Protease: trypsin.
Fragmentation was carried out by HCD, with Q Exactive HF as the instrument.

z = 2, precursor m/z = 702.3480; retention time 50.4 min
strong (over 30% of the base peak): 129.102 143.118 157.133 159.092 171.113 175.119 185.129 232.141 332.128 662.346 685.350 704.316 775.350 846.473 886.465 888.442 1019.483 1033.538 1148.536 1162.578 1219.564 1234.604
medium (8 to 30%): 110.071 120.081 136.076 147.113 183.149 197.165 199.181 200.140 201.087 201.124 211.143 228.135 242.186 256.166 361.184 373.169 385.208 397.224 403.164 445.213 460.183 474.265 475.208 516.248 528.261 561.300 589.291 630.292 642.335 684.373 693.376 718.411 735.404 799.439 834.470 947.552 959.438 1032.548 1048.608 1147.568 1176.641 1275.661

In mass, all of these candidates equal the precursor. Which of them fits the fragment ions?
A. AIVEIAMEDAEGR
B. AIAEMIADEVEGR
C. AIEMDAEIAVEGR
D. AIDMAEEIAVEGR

Answer B: AIAEMIADEVEGR. Matched b and y ions stand at 5 for A, 14 for B, 6 for C and 5 for D.

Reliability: 0.99
Peak annotations: 775.350 is y7, 888.442 is y8, 157.133 is a2, 175.119 is y1, 1019.483 is y9, 1219.564 is y11, 185.129 is b2, 232.141 is y2, 704.316 is y6, 332.128 is internal AEM, 1148.536 is y10, 256.166 is b3, 385.208 is b4, 589.291 is y5, 516.248 is b5, 361.184 is y3, 445.213 is internal IAEM